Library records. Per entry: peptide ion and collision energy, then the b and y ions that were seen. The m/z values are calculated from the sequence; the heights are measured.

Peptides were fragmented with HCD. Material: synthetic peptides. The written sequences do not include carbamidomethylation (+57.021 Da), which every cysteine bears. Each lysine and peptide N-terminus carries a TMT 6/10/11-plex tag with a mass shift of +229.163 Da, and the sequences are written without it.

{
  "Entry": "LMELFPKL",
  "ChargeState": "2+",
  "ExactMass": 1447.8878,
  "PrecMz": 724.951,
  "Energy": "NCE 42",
  "msms": {"343.254": [539, "b1+"], "474.295": [270, "b2+"], "489.360": [90, "y2+"], "586.413": [999, "y3+"], "603.337": [799, "b3+"], "659.404": [30, "b7++"], "716.421": [500, "b4+"], "733.481": [230, "y4+"], "846.565": [50, "y5+"], "863.490": [250, "b5+"], "975.608": [30, "y6+"], "1106.648": [50, "y7+"]}
}

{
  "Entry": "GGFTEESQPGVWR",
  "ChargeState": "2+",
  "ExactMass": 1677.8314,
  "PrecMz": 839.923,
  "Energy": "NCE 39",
  "msms": {"175.119": [999, "y1+"], "287.192": [360, "b1+"], "344.213": [320, "b2+"], "361.198": [340, "y2+"], "491.282": [460, "b3+"], "592.329": [380, "b4+"], "614.341": [929, "y5+"], "721.372": [599, "b5+"], "742.399": [140, "y6+"], "829.432": [669, "y7+"], "850.414": [879, "b6+"], "937.446": [519, "b7+"], "958.474": [360, "y8+"], "1065.505": [739, "b8+"], "1087.517": [120, "y9+"], "1188.564": [260, "y10+"], "1219.579": [300, "b10+"], "1318.648": [140, "b11+"], "1504.727": [260, "b12+"]}
}

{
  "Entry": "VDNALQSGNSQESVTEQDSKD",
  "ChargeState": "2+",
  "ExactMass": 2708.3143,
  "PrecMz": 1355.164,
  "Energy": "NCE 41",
  "msms": {"329.239": [340, "b1+"], "444.266": [999, "b2+"], "491.303": [170, "y2+"], "558.308": [689, "b3+"], "578.335": [789, "y3+"], "629.346": [769, "b4+"], "693.362": [150, "y4+"], "742.430": [410, "b5+"], "821.420": [110, "y5+"], "870.488": [260, "b6+"], "950.463": [100, "y6+"], "957.520": [70, "b7+"], "1051.510": [150, "y7+"], "1128.585": [50, "b9+"], "1150.579": [50, "y8+"], "1237.611": [50, "y9+"], "1343.675": [20, "b11+"]}
}

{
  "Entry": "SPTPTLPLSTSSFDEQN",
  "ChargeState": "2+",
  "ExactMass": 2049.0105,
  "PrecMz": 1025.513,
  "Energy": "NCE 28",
  "msms": {"133.061": [30, "y1+"], "261.119": [150, "y2+"], "317.202": [80, "b1+"], "390.162": [20, "y3+"], "505.189": [50, "y4+"], "515.303": [270, "b3+"], "652.257": [30, "y5+"], "713.403": [170, "b5+"], "739.289": [30, "y6+"], "826.321": [40, "y7+"], "826.487": [999, "b6+"], "923.540": [20, "b7+"], "927.369": [20, "y8+"], "1014.401": [20, "y9+"], "1036.624": [220, "b8+"], "1123.656": [90, "b9+"], "1311.736": [110, "b11+"], "1337.622": [40, "y12+"], "1398.768": [50, "b12+"], "1535.722": [40, "y14+"], "1545.836": [60, "b13+"], "1660.863": [50, "b14+"], "1789.906": [30, "b15+"]}
}

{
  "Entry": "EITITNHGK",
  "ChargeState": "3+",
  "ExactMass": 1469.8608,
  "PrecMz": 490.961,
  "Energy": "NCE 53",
  "msms": {"285.682": [50, "y3++"], "359.213": [999, "b1+"], "376.276": [110, "y1+"], "433.297": [500, "y2+"], "472.297": [440, "b2+"], "570.356": [30, "y3+"], "573.345": [320, "b3+"], "686.429": [30, "b4+"]}
}

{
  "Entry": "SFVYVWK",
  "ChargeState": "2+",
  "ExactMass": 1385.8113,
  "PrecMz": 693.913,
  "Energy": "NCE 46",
  "msms": {"317.202": [819, "b1+"], "376.276": [440, "y1+"], "464.271": [999, "b2+"], "562.355": [490, "y2+"], "563.339": [969, "b3+"], "661.423": [150, "y3+"], "726.402": [450, "b4+"], "824.487": [80, "y4+"], "825.471": [100, "b5+"], "923.555": [20, "y5+"]}
}

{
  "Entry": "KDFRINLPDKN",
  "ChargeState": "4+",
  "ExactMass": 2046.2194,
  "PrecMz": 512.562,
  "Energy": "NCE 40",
  "msms": {"133.061": [129, "y1+"], "294.218": [97, "b1++"], "335.880": [193, "b4+++"], "351.731": [902, "b2++"], "411.589": [516, "b6+++"], "425.265": [226, "b3++"], "449.283": [161, "b7+++"], "481.634": [97, "b8+++"], "490.319": [902, "y2+"], "503.316": [97, "b4++"], "519.977": [870, "b9+++"], "605.346": [419, "y3+"], "616.879": [258, "b6++"], "673.393": [806, "y9++"], "702.398": [999, "y4+"], "779.461": [387, "b9++"]}
}

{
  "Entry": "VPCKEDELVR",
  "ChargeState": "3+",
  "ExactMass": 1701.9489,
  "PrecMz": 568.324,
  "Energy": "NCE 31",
  "msms": {"175.119": [270, "y1+"], "329.239": [380, "b1+"], "387.271": [90, "y3+"], "472.294": [40, "b4++"], "516.314": [270, "y4+"], "536.815": [80, "b5++"], "559.324": [20, "y7++"], "594.328": [480, "b6++"], "631.341": [50, "y5+"], "639.340": [10, "y8++"], "658.850": [320, "b7++"], "687.866": [999, "y9++"], "715.392": [340, "b8++"], "760.384": [10, "y6+"], "764.926": [320, "b9++"], "1374.725": [10, "y9+"]}
}

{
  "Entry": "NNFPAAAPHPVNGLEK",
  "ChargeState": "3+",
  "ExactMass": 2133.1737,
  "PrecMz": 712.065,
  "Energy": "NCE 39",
  "msms": {"344.213": [150, "b1+"], "376.276": [490, "y1+"], "458.256": [480, "b2+"], "493.298": [90, "y7++"], "505.318": [410, "y2+"], "561.827": [70, "y8++"], "575.304": [140, "b9++"], "605.324": [879, "b3+"], "610.353": [40, "y9++"], "618.402": [120, "y3+"], "623.830": [10, "b10++"], "673.364": [20, "b11++"], "675.424": [340, "y4+"], "702.377": [40, "b4+"], "730.386": [20, "b12++"], "758.897": [10, "b13++"], "765.435": [30, "y13++"], "773.414": [539, "b5+"], "789.467": [559, "y5+"], "815.439": [10, "b14++"], "844.451": [689, "b6+"], "888.535": [210, "y6+"], "915.489": [999, "b7+"], "985.588": [769, "y7+"], "1012.541": [10, "b8+"], "1122.647": [60, "y8+"], "1149.600": [70, "b9+"], "1219.700": [40, "y9+"]}
}